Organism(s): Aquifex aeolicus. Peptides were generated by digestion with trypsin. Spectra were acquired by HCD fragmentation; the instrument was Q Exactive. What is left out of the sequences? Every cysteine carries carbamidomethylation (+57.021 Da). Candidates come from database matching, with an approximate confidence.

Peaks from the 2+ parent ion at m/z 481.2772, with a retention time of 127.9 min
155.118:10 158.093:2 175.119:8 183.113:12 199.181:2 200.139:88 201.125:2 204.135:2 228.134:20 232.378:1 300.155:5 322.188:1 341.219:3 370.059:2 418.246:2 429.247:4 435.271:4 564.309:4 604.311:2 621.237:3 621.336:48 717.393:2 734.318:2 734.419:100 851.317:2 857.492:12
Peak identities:
- y1, 175.12
- y2, 322.19
- y3, 435.27
- y4, 564.31
- y5, 621.34
- y6, 734.42
- b2, 228.13
- b3, 341.22
- y1-17, 158.09
- y3-17, 418.25
- y5-17, 604.31
- y6-17, 717.39
- a2, 200.14
- int. LGE, 300.16
Best match: NILGELFR
Certainty: 0.99
Modifications: none | Theoretical neutral mass: 960.5393 Da | Error: +0.6 ppm | Intensity explained: 84% | Bonds covered: 6 of 7 | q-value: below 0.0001 | Order taken from the database: N1-I2